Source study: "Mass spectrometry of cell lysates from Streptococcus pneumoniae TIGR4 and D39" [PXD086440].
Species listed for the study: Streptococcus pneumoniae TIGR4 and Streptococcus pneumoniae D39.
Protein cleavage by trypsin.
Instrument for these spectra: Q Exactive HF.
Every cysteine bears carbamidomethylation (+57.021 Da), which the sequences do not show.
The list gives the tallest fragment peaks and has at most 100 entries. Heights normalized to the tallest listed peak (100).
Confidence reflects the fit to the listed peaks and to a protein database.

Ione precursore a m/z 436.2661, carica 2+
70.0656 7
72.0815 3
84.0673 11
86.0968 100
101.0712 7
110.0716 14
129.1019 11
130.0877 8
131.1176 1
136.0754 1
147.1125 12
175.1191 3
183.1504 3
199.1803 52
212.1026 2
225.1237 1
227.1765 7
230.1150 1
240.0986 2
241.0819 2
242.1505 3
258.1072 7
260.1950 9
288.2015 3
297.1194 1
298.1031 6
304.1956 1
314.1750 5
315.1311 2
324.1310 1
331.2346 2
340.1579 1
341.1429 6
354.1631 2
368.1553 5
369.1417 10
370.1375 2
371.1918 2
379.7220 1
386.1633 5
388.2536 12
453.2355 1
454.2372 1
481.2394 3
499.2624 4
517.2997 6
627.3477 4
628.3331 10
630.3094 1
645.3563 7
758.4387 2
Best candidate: LLQEGALK
ID confidence: 0.80
Alternatives: LLQEGAIK 0.15
Assignments, taking the likeliest candidate:
86.10 → imm(L/I)
101.07 → imm(Q)
129.10 → y(1)-H2O+
130.09 → y(1)-NH3+
147.11 → y(1)+
199.18 → a(2)+
227.18 → b(2)+
230.12 → internal QE-CO
240.10 → internal QE-H2O
242.15 → internal LQ
258.11 → internal QE
260.20 → y(2)+
297.12 → internal QEG-H2O
314.18 → y(6)-H2O++
315.13 → internal QEG
331.23 → y(3)+
371.19 → internal LQE
379.72 → y(7)++
386.16 → internal QEGA
388.25 → y(4)+
517.30 → y(5)+
627.35 → y(6)-H2O+
628.33 → y(6)-NH3+
645.36 → y(6)+
758.44 → y(7)+